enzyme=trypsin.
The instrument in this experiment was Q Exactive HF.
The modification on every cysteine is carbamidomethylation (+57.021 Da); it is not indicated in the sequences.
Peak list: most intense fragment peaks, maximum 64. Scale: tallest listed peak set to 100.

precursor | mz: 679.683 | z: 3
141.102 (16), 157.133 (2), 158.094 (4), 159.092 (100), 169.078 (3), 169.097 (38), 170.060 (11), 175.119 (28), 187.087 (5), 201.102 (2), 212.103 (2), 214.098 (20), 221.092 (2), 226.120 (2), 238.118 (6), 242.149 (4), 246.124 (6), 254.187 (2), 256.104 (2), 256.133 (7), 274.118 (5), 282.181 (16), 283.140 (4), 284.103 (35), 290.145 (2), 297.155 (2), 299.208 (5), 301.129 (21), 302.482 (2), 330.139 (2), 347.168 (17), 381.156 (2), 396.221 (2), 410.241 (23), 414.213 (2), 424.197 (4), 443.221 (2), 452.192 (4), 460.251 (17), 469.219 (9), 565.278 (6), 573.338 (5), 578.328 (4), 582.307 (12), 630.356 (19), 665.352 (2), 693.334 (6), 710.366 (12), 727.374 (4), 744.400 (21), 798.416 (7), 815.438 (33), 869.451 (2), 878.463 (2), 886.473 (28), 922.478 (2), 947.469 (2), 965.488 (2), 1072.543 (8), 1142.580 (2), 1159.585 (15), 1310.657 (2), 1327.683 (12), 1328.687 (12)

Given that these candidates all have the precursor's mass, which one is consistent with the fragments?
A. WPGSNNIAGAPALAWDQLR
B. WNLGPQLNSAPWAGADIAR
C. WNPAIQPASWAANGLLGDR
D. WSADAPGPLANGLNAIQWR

The answer is C. Per candidate, the matched b and y ions number 1 for A, 3 for B, 18 for C and 2 for D.

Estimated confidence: 0.99
Assigned peaks:
175.119  y1
290.145  y2
347.168  y3
460.251  y4
573.338  y5
630.356  y6
744.400  y7
815.438  y8
886.473  y9
1072.543  y10
1159.585  y11
1327.683  y13
301.129  b2
469.219  b4
582.307  b5
710.366  b6
878.463  b8
965.488  b9
158.094  y1-NH3
330.139  y3-NH3
443.221  y4-NH3
727.374  y7-NH3
798.416  y8-NH3
869.451  y9-NH3
1310.657  y13-NH3
284.103  b2-NH3
381.156  b3-NH3
452.192  b4-NH3
565.278  b5-NH3
693.334  b6-NH3
947.469  b9-H2O
141.102  int. PA-CO
169.097  int. PA
212.103  int. NP
226.120  int. QP
242.149  int. IQ
246.124  int. SW-CO
274.118  int. SW
282.181  int. PAI
283.140  int. NPA
297.155  int. QPA
396.221  int. NPAI
410.241  int. PAIQ
578.328  int. PAIQPA
159.092  W immonium
1328.687  y13 iso1